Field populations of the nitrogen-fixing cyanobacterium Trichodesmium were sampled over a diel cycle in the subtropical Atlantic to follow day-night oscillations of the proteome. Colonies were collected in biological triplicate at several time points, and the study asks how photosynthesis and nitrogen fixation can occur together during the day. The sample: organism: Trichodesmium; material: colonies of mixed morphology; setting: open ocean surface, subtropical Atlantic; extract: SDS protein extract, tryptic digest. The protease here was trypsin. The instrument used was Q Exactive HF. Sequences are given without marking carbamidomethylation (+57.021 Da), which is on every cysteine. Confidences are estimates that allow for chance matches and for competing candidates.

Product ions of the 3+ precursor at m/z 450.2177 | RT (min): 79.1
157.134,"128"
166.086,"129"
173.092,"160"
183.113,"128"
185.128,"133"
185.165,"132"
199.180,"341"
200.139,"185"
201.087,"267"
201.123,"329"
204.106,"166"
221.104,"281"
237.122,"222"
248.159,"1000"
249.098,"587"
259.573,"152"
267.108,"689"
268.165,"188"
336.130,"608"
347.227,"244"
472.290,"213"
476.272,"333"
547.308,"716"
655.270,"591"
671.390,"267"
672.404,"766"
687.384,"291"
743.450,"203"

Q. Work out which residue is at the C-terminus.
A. That is lysine (K).

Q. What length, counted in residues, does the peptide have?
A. Number of residues: 12.

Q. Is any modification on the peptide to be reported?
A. No modifications to list.

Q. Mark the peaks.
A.
- 248.159: y2
- 547.308: y5
- 267.108: b2
- 336.130: b3-H2O
- 655.270: b6
- 249.098: b2-H2O
- 476.272: y4
- 201.123: int(VT)
- 201.087: int(AE)
- 347.227: y3
- 173.092: int(AE-CO)
- 183.113: int(VT-H2O)

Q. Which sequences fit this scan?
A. EHSVSDFAEVTK
Probability correct: 0.99